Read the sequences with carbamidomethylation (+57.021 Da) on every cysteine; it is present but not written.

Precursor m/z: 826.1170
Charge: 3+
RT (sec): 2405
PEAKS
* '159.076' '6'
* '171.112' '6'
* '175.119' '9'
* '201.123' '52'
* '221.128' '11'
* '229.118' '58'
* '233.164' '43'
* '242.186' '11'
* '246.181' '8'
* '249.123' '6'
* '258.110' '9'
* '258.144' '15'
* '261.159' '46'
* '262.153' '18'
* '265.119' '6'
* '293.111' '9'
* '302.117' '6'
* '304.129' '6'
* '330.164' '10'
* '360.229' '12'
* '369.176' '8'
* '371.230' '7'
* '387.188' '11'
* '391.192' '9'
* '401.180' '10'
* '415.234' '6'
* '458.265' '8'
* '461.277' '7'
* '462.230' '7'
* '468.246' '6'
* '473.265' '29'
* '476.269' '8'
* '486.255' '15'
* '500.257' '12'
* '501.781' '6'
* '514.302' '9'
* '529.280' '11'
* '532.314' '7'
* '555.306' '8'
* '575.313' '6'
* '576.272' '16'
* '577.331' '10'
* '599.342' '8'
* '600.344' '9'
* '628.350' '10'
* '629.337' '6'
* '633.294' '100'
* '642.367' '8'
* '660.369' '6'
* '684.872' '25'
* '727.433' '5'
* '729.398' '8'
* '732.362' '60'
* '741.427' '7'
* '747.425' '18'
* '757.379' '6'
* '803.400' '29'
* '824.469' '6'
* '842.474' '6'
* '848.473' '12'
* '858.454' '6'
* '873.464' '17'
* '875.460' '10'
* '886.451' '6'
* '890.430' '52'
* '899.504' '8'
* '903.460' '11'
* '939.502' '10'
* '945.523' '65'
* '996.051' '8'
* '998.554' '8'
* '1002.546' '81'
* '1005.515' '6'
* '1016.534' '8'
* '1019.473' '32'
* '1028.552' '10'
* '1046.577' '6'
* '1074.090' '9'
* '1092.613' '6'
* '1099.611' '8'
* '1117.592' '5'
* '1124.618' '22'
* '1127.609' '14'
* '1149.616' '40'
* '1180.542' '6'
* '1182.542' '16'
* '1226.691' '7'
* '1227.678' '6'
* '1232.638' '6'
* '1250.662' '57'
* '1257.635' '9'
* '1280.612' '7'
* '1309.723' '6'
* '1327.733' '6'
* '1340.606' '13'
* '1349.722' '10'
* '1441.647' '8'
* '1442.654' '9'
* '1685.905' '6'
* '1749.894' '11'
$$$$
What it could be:
#1 VETGVLKPGM[Oxidation]VVTFGPTGLTTEVK | confident
Formula: C111H186N26O35S
Theoretical neutral mass: 2475.3295 Da
Error: -0.1 ppm
Intensity explained: 50%
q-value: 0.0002
Observed mass: 2475.329 Da
Residues whose order the peaks leave open: V1-E2, P8-M10, G18-T20, T21-E22, V23-K24
Identified fragments:
m/z 159.076: TG internal
m/z 171.112: GL internal
m/z 201.123: a2
m/z 221.128: TF-CO internal
m/z 229.118: b2
m/z 242.186: LK internal
m/z 246.181: y2
m/z 249.123: TF internal
m/z 258.144: TGV internal
m/z 302.117: PGM[Oxidation] internal
m/z 330.164: b3
m/z 369.176: b4-H2O
m/z 371.230: TGVL internal
m/z 387.188: b4
m/z 458.265: y4-H2O
m/z 468.246: b5-H2O
m/z 473.265: y9 2+
m/z 476.269: y4
m/z 486.255: b5
m/z 500.257: PGM[Oxidation]VV internal
m/z 501.781: y10 2+
m/z 555.306: b11-H2O 2+
m/z 575.313: y11 2+
m/z 599.342: b6
m/z 727.433: b7
m/z 729.398: b14-NH3 2+
m/z 747.425: y7
m/z 848.473: y8
m/z 875.460: y17 2+
m/z 939.502: y18 2+
m/z 945.523: y9
m/z 996.051: y19 2+
m/z 1002.546: y10
m/z 1028.552: b10
m/z 1074.090: y21 2+
m/z 1092.613: y22-CH4SO 2+
m/z 1099.611: a11
m/z 1124.618: y22 2+
m/z 1127.609: b11
m/z 1149.616: y11
m/z 1226.691: b12
m/z 1232.638: y12-H2O
m/z 1250.662: y12
m/z 1309.723: b13-H2O
m/z 1327.733: b13
m/z 1349.722: y13
m/z 1685.905: y17-CH4SO
m/z 1749.894: y17

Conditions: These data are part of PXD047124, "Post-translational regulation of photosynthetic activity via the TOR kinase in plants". Sample source (organism): Nicotiana benthamiana. Enzymatic digestion was performed using trypsin. Fragmentation was carried out by HCD, with Q Exactive as the instrument.